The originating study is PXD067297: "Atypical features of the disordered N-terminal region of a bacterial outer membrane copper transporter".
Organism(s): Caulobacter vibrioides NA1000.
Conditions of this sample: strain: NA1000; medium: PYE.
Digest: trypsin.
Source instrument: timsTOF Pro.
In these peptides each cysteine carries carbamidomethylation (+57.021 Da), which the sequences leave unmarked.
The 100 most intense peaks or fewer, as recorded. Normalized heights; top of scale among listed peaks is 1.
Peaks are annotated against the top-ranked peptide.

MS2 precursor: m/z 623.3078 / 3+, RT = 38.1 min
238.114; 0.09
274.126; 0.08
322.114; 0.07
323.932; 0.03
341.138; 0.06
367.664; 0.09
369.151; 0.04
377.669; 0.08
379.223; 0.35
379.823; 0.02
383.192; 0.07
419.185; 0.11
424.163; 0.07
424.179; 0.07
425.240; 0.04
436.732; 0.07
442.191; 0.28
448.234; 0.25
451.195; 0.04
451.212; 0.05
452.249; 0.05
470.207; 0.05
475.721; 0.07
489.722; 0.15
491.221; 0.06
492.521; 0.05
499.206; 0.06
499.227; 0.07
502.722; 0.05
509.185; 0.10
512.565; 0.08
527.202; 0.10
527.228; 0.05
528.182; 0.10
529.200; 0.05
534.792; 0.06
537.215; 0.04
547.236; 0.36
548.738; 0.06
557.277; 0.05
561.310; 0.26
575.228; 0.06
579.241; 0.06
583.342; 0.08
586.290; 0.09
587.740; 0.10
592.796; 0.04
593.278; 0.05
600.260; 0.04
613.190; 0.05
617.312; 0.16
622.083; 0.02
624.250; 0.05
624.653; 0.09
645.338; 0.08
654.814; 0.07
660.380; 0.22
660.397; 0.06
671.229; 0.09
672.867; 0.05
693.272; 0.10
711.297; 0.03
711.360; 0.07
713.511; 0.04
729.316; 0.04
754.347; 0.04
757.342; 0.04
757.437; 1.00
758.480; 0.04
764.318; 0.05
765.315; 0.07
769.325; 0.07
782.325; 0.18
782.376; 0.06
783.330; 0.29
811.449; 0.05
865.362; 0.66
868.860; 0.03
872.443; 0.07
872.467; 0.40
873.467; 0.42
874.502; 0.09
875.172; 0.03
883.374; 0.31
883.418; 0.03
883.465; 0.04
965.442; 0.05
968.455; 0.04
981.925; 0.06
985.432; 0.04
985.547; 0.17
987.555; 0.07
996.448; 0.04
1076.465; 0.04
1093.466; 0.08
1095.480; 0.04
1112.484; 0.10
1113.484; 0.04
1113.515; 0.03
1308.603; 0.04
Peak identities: 448.234 -> y4, 561.310 -> y5, 660.380 -> y6, 757.437 -> y7, 379.223 -> y7²⁺, 872.467 -> y8, 436.732 -> y8²⁺, 985.547 -> y9, 527.202 -> b6, 711.297 -> b8, 782.325 -> b9, 883.374 -> b10, 442.191 -> b10²⁺, 996.448 -> b11, 534.792 -> y10-H2O²⁺, 509.185 -> b6-H2O, 693.272 -> b8-H2O, 764.318 -> b9-H2O, 865.362 -> b10-H2O, 489.722 -> b11-H2O²⁺, 1093.466 -> b12-H2O, 547.236 -> b12-H2O²⁺, 499.206 -> a6, 968.455 -> a11, 617.312 -> p-H2O³⁺, 425.240 -> internal IDPV, 873.467 -> y8 13C
Rank 1: GGHGSMPSATIDPVLMAAR
Match confidence: confident
Formula: C78H130N24O25S2
Calculated mass: 1866.9080 Da
Intensity explained: 57%
Bonds covered: 9 of 18
Stretches of unproven order: G1-M6, P7-S8, M16-R19